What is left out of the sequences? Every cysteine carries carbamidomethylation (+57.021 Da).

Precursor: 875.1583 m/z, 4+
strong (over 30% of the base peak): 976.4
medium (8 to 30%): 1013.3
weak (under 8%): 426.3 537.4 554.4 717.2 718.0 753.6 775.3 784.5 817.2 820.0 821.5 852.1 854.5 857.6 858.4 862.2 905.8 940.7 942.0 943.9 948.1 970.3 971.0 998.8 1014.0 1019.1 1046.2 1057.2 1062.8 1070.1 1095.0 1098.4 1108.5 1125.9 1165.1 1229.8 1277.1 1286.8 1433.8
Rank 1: ESLNQPDAADELEQHIYSMIEHGQTTADLGGK - probable, 90%
Monoisotopic mass: 3496.6053 Da
Precursor error: -0.3 ppm
Matched intensity: 61%
Protein match: 3-isopropylmalate dehydrogenase (leuB, A0A0H3KE25)
Location: 301-332
Annotation: 554.4: b5-H2O, 784.5: b7, 820.0: y22+++, 854.5: y16++, 905.8: y25+++, 976.4: y27+++, 1019.1: y28+++

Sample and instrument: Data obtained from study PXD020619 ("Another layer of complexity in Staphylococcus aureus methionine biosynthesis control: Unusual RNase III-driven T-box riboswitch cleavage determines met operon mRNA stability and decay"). Origin (species): Staphylococcus aureus subsp. aureus str. Newman. Protein cleavage by trypsin. The fragment scans are low resolution (about ±0.5 m/z).